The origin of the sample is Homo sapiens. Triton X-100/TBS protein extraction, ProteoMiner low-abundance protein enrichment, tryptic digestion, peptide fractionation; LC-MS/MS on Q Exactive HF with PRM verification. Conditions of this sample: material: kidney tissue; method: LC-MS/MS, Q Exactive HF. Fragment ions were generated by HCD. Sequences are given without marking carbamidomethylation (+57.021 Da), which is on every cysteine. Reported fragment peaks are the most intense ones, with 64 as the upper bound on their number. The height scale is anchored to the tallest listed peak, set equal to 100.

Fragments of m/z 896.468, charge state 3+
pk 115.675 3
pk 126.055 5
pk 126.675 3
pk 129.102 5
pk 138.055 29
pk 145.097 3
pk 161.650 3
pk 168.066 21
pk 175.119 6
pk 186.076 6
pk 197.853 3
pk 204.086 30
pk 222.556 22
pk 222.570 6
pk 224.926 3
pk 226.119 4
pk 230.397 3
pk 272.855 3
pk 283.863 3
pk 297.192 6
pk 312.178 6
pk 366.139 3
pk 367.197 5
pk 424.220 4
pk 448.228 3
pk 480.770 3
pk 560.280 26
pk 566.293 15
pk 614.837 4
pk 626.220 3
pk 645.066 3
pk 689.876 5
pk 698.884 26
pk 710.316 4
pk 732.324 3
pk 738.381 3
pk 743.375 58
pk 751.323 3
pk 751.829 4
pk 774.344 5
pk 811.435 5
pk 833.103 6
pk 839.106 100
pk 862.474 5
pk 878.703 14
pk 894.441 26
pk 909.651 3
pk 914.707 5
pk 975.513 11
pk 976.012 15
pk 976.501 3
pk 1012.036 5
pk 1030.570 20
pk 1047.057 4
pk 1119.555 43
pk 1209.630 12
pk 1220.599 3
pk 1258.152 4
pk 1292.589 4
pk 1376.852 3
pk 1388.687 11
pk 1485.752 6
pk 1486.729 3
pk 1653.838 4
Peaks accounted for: 145.097 is a2; 175.119 is y1; 226.119 is int(PGA); 297.192 is int(PAK); 312.178 is y2; 367.197 is b4; 424.220 is b5; 560.280 is y11^2; 689.876 is b16-H2O^2; 698.884 is b16^2; 738.381 is b9; 743.375 is y15^2; 839.106 is y27^3; 894.441 is y8; 975.513 is y20^2; 976.012 is y20^2+i; 1119.555 is y11; 1209.630 is y26^2; 1220.599 is y12; 1258.152 is y27^2; 1388.687 is y14; 1485.752 is y15; 1653.838 is y17
Peptide call: TAPPGTAAAPAKPAPPATPGAPTSPAEHR
Estimated confidence: confident, 99%
Next best: n/a
Modified residues: none | Molecular formula: C118H187N35O37 | Theoretical neutral mass: 2686.3827 Da | Backbone bonds with an ion: 14 of 28 | Source protein: Distal membrane-arm assembly complex protein 1 (DMAC1, Q96GE9) | Position in protein: 14-42 | Protein's organism: Homo sapiens | Order not fixed by the main ion series: T1-A2, T6-A9, P10-K12, P13-A14, P19-A21, P22-E27